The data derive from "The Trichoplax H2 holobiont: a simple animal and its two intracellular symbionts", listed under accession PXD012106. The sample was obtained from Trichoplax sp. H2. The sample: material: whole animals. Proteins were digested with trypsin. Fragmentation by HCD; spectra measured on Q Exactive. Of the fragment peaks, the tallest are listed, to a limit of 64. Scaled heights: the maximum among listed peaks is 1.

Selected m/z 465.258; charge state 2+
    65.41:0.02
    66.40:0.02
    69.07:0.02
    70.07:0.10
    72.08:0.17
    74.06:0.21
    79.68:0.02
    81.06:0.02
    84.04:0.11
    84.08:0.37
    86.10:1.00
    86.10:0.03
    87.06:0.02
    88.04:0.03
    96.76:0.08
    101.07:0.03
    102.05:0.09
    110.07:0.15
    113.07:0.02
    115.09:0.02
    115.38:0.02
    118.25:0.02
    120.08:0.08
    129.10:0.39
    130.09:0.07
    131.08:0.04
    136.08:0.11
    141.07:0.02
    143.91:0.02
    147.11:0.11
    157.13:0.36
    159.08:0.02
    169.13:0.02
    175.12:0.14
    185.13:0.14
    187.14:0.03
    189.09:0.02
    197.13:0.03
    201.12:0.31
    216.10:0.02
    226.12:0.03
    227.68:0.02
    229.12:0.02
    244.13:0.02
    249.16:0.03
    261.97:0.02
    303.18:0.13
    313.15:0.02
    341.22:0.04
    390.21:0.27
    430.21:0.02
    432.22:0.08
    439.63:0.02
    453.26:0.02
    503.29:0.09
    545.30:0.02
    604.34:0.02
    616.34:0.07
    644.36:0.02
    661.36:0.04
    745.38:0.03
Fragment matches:
175.12	y1
303.18	y2
432.22	y3
545.30	y4
616.34	y5
745.38	y6
185.13	b2
157.13	a2
84.04	Imm-E-H2O
86.10	Imm-L/I
101.07	Imm-Q
102.05	Imm-E
Top hit: ALEAIEQR - 99%
Modifications: none
Chemical formula: C39H68N12O14
Matched intensity: 40%
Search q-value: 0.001
Order not shown by the fragments: A1-L2